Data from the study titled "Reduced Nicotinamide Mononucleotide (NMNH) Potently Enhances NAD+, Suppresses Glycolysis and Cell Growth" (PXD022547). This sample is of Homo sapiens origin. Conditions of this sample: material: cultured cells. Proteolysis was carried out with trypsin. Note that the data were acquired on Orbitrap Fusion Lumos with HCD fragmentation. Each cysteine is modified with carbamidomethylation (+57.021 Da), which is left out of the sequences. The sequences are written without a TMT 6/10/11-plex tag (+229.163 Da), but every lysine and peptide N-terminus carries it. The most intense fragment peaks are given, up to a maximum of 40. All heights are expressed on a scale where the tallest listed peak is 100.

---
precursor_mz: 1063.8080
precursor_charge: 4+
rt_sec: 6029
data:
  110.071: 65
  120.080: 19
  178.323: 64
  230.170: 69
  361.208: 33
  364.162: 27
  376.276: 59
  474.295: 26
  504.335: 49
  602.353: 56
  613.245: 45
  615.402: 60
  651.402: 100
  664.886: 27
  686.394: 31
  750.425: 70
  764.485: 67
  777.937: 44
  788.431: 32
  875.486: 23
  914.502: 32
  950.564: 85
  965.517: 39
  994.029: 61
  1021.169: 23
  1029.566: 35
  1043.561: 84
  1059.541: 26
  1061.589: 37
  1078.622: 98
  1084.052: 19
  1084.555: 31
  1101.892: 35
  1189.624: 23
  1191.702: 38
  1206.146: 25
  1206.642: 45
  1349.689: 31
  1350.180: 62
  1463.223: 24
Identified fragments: 376.276: y1 +K, 504.335: y2 +Q, 651.402: y3 +F, 764.485: y4 +I, 950.564: y5 +W, 1078.622: y6 +Q, 1191.702: y7 +I, 664.886: y8^2 +H, 777.937: y10^2 +PE, 1084.052: y16^2, 361.208: b1 +M, 474.295: b2 +L, 602.353: b3 +Q, 788.431: b4 +W, 686.394: b7^2 +PKE, 750.425: b8^2 +Q, 965.517: b12^2, 994.029: b13^2 +G, 1043.561: b14^2 +V, 1206.146: b17^2 +PLD, 1349.689: b20^2 +GDD, 1021.169: b23^3 +PEH, 1061.589: y6-NH3, 1059.541: precursor-NH3^4, 364.162: internal-PEH, 613.245: internal-PLDGDD, 110.071: H immonium, 120.080: F immonium, 230.170: cleaved tag, 1084.555: y16^2 M+1, 1206.642: b17^2 M+1, 1350.180: b20^2 M+1
Proposed sequence: MLQWPKEQPFGEGVPLDGDDPEHIQWIFQK - firm
Mods: only the fixed ones; Theoretical neutral mass: 4251.2072 Da; Error: -1.0 ppm; Bond coverage: 19 of 29; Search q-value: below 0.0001; From protein: NEDD8-activating enzyme E1 catalytic subunit (UBA3, Q8TBC4); Residues: 255-284; Protein's organism: Homo sapiens; Measured neutral mass: 4251.203 Da; Order taken from the database: P5-E7, P9-E12, P15-D17, G18-D20, P21-E22